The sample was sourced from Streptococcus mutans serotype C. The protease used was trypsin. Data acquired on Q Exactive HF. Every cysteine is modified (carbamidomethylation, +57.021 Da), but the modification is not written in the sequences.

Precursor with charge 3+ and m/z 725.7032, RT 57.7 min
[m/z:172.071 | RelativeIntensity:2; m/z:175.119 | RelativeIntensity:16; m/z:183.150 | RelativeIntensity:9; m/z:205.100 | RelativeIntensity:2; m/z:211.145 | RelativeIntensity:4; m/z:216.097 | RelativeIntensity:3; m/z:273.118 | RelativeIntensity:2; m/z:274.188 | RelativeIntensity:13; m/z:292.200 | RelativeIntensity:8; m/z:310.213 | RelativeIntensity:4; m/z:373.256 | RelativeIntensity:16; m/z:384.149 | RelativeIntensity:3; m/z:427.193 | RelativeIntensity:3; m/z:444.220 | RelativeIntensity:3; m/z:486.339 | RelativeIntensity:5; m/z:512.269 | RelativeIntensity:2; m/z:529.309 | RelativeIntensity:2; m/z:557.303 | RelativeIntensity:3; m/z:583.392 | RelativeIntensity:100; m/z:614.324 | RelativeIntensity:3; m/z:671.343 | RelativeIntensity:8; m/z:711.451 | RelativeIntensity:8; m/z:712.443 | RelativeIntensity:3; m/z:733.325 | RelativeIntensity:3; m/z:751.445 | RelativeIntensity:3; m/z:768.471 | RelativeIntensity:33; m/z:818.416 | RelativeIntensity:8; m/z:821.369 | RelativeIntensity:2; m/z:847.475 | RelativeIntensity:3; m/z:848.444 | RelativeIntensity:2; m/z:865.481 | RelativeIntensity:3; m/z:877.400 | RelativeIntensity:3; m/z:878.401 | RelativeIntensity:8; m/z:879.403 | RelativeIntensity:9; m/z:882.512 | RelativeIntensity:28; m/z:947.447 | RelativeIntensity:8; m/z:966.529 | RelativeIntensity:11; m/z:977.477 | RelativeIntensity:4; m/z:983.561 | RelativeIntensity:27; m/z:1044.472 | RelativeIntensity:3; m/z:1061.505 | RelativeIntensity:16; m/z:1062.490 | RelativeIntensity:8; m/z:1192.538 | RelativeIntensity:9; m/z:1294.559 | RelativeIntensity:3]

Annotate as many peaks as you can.
175.119 = y1 +R, 274.188 = y2 +V, 373.256 = y3 +V, 486.339 = y4 +I, 583.392 = y5 +P, 292.200 = y5++, 711.451 = y6 +Q, 768.471 = y7 +G, 882.512 = y8 +N, 983.561 = y9 +T, 444.220 = b4, 557.303 = b5 +L, 614.324 = b6 +G, 671.343 = b7 +G, 818.416 = b8 +F, 947.447 = b9 +E, 1061.505 = b11 +GG, 1192.538 = b12 +M, 751.445 = y7-NH3, 865.481 = y8-NH3, 966.529 = y9-NH3, 427.193 = b4-NH3, 1044.472 = b11-NH3, 529.309 = a5, 172.071 = internal-NG, 183.150 = internal-PI-CO, 211.145 = internal-PI, 216.097 = internal-TN, 273.118 = internal-TNG, 310.213 = internal-PIV

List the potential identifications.
KSNNLGGFEGGMTNGQPIVVR
ID confidence: 99%
Other candidates: nothing close

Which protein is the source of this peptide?
Chorismate synthase (aroC, Q8DUW1), residues 287 to 307.

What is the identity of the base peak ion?
The signal at m/z 583.392 corresponds to y5, namely the last 5 residues (PIVVR), charge 1+.

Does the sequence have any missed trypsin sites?
The count is 1, after K1.